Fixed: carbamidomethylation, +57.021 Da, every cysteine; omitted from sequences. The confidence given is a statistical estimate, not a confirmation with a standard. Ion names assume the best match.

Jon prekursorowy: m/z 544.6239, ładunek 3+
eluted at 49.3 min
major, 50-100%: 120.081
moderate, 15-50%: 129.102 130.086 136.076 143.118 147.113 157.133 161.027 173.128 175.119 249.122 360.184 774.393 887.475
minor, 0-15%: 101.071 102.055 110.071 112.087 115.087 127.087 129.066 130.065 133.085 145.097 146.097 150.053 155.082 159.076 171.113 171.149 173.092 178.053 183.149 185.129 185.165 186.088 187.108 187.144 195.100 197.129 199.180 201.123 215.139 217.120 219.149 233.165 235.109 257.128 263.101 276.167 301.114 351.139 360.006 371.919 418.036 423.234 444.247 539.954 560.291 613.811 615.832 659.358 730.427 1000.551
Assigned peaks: 120.081 immonium F; 157.133 a2; 175.119 y1; 887.475 y7; 774.393 y6; 185.129 b2; 110.071 immonium H; 560.291 y4; 101.071 immonium Q; 659.358 y5; 1000.551 y8; 423.234 y3; 276.167 y2; 444.247 y7²⁺; 301.114 internal-DGQ; 112.087 immonium R-NH3
Sequence: ALFDGQLLDVHFTR
Reliability: near certain, 99%
Modifications: none
Mass error: +1.9 ppm
Matched intensity: 37%
Bond coverage: 9 of 13
Measured neutral mass: 1630.850 Da
Order not shown by the fragments: A1-L2, F3-Q6

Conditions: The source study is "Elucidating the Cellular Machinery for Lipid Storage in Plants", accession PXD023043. The biological source of the sample is Nicotiana benthamiana. The sample: material: leaf GFP affinity capture eluate; extract: GFP-Trap pull-down, in-gel trypsin digest. The sample was digested using trypsin. Mass spectrometer: Q Exactive.